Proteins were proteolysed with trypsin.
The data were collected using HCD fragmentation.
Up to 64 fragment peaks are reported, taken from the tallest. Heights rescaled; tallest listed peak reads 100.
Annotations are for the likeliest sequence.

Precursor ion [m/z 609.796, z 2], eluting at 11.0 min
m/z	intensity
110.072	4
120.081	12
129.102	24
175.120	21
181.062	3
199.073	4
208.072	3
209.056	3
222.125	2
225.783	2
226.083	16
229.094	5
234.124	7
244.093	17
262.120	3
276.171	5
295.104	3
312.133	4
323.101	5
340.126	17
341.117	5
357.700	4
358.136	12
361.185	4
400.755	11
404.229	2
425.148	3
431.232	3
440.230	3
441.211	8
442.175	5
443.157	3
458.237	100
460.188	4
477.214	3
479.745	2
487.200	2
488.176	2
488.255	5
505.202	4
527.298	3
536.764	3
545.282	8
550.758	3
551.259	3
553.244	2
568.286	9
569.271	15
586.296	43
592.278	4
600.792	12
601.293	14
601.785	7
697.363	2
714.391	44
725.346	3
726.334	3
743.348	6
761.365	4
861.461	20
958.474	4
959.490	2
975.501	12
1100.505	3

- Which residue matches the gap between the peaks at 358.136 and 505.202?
  That is a gap of 147.066, so it matches phenylalanine (F) (residue mass 147.068).

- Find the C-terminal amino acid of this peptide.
  Arginine, i.e. R.

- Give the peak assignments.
  175.120,y1+ +R
361.185,y3+ +GE
458.237,y4+ +P
586.296,y5+ +Q
714.391,y6+ +K
357.700,y6++
861.461,y7+ +F
431.232,y7++
975.501,y8+ +N
488.255,y8++
545.282,y9++ +N
244.093,b2+ +EN
358.136,b3+ +N
505.202,b4+ +F
761.365,b6+ +KQ
440.230,y4-H2O+
441.211,y4-NH3+
568.286,y5-H2O+
569.271,y5-NH3+
697.363,y6-NH3+
958.474,y8-NH3+
479.745,y8-NH3++
536.764,y9-NH3++
226.083,b2-H2O+
340.126,b3-H2O+
487.200,b4-H2O+
488.176,b4-NH3+
743.348,b6-H2O+
477.214,a4+
600.792,precursor-H2O++
229.094,int(NN)
234.124,int(NF-CO)
262.120,int(NF)
276.171,int(FK)
404.229,int(FKQ)
120.081,Imm-F
601.293,precursor-H2O++ M+1

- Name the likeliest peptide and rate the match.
  ENNFKQPGER
P(correct): 99%